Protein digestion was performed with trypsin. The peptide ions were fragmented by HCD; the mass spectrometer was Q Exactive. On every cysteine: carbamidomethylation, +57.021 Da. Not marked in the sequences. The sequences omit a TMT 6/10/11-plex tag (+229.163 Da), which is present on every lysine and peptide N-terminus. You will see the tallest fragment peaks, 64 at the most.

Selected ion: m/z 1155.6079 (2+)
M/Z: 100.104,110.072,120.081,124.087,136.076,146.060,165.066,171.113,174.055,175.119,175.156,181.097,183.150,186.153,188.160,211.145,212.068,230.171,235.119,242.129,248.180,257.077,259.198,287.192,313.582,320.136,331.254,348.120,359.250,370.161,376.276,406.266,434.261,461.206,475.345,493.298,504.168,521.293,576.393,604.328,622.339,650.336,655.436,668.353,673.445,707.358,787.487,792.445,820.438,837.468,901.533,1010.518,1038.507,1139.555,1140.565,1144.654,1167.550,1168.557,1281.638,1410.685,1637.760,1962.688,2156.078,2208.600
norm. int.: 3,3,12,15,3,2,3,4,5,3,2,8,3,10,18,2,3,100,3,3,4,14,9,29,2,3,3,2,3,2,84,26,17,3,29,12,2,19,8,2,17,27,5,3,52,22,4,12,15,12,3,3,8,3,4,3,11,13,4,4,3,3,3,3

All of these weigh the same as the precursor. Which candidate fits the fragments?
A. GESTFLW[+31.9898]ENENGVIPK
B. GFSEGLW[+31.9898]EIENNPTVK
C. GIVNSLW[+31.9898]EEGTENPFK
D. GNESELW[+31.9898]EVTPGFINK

B - GFSEGLW[+31.9898]EIENNPTVK.

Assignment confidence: strong, 90%
Fragment assignments:
ion	m/z
intact tag	230.171
y1	376.276
y4	673.445
y2	475.345
b1	287.192
b4	650.336
a2	406.266
b5	707.358
b3	521.293
b2	434.261
a4	622.339
b6	820.438
b8+i	1168.557
a6	792.445
a3	493.298
immonium F	120.081
b8	1167.550
a1	259.198
b7	1038.507
y3	576.393
y4-H2O	655.436
a8+i	1140.565
y5	787.487
internal-GL	171.113
a8	1139.555
y6	901.533
y1-NH3	359.250
internal-LW[+31.9898]E	461.206
a7	1010.518
b12	1637.760
internal-W[+31.9898]E	348.120